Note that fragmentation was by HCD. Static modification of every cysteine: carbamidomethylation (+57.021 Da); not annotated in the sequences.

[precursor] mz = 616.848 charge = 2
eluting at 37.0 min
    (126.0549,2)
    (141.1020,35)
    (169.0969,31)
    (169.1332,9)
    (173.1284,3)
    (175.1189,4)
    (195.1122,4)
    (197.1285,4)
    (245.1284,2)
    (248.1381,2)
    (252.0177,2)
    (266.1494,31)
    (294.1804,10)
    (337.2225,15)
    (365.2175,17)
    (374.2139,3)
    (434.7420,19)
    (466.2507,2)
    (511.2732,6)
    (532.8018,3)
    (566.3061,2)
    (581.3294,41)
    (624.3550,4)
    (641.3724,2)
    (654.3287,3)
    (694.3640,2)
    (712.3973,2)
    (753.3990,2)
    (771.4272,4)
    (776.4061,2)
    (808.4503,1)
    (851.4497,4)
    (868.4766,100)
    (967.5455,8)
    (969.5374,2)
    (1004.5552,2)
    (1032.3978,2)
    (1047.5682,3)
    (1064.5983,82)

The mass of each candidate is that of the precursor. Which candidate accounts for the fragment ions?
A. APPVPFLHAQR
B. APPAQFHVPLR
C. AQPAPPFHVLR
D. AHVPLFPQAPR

Best fit: A

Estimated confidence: 99%
Ion assignments: 868.4766 = y7, 1064.5983 = y9, 581.3294 = y10++, 141.1020 = a2, 266.1494 = b3, 169.0969 = b2, 434.7420 = y7++, 365.2175 = b4, 337.2225 = a4, 294.1804 = PPV internal, 169.1332 = PV-CO internal, 967.5455 = y8, 511.2732 = y4, 195.1122 = PP internal, 771.4272 = y6, 851.4497 = y7-NH3, 197.1285 = PV internal, 624.3550 = y5, 175.1189 = y1, 1047.5682 = y9-NH3, 374.2139 = y3, 532.8018 = y9++, 245.1284 = PF internal, 566.3061 = PFLHA internal, 248.1381 = b3-H2O, 694.3640 = PFLHAQ internal